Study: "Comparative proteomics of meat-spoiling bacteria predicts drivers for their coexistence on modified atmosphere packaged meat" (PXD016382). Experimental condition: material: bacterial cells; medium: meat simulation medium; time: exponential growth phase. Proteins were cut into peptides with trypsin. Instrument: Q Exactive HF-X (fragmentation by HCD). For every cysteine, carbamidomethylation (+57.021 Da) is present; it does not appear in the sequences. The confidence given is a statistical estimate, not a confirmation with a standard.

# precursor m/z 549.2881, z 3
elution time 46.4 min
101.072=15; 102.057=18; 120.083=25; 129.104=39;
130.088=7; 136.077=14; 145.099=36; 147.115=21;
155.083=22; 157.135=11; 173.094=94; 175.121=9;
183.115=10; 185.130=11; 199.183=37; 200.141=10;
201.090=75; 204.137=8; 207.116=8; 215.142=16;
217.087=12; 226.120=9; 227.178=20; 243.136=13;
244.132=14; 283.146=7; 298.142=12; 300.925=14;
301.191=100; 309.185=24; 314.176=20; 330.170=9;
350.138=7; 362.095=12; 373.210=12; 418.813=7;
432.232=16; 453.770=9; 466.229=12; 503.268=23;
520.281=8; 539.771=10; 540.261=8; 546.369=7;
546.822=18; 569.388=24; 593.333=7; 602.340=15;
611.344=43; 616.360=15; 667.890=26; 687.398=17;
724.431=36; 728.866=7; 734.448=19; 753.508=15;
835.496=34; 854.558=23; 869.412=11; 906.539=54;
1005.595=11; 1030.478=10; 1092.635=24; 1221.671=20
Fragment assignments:
101.07 immonium Q
120.08 immonium F
129.10 y1-H2O
130.09 y1-NH3
145.10 a2
147.12 y1
155.08 b2-H2O
173.09 b2
204.14 y2
283.15 b3-H2O
301.19 y3
432.23 y4
503.27 y5
616.36 y6
687.40 y7
728.87 y13-NH3^2
1030.48 b9
Peptide: TAQFHCTLALAMPGK (99%)
Elemental formula: C72H116N20O20S2 | Calculated monoisotopic mass: 1644.8116 Da | Mass error: +18.7 ppm | Matched intensity: 36% | Bonds covered: 8 of 14 | Source protein: Multifunctional fusion protein (rph, A0AAW9JSX9) | Neutral mass: 1644.842 Da | Residues whose order the peaks leave open: T1-A2, Q3-L8
Further peaks fit a co-eluting peptide: AELIESVATSTGLTKK, 3+, precursor 549.98. Ions: b2 201.09, b3 314.18, y5 546.37, y7 734.45, y8 835.50, y9 906.54, y11 1092.64